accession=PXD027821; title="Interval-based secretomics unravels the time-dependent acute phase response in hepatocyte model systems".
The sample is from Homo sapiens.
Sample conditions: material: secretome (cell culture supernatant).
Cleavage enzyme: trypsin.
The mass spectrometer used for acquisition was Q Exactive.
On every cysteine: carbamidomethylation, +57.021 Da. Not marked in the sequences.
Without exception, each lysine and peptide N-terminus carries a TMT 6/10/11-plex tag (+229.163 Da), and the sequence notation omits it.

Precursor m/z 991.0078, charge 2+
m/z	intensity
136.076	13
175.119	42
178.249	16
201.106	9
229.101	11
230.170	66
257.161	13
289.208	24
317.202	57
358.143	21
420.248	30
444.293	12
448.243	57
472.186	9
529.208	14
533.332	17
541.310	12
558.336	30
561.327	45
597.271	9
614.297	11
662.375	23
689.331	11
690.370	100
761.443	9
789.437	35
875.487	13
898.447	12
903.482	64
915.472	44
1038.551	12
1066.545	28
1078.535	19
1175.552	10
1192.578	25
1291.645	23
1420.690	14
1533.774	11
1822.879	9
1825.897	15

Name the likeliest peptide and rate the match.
{"SMLEVNYPMENGIVR": "99%"}

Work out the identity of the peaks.
  175.119 y1
  444.293 y4
  558.336 y5
  915.472 y8
  1078.535 y9
  1192.578 y10
  1291.645 y11
  1420.690 y12
  1533.774 y13
  317.202 b1
  448.243 b2
  561.327 b3
  690.370 b4
  789.437 b5
  903.482 b6
  1066.545 b7
  257.161 y2-NH3
  541.310 y5-NH3
  898.447 y8-NH3
  1175.552 y10-NH3
  289.208 a1
  420.248 a2
  533.332 a3
  662.375 a4
  761.443 a5
  875.487 a6
  1038.551 a7
  201.106 int. PM-CO
  229.101 int. PM
  358.143 int. PME
  472.186 int. PMEN
  529.208 int. PMENG
  136.076 imm(Y)
  230.170 cleaved tag

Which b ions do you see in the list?
b1, b2, b3, b4, b5, b6 and b7.

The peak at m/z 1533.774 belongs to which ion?
The peak at m/z 1533.774 is assigned to y13, which represents the last 13 residues (LEVNYPMENGIVR), charge 1+.

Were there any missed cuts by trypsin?
No site was missed.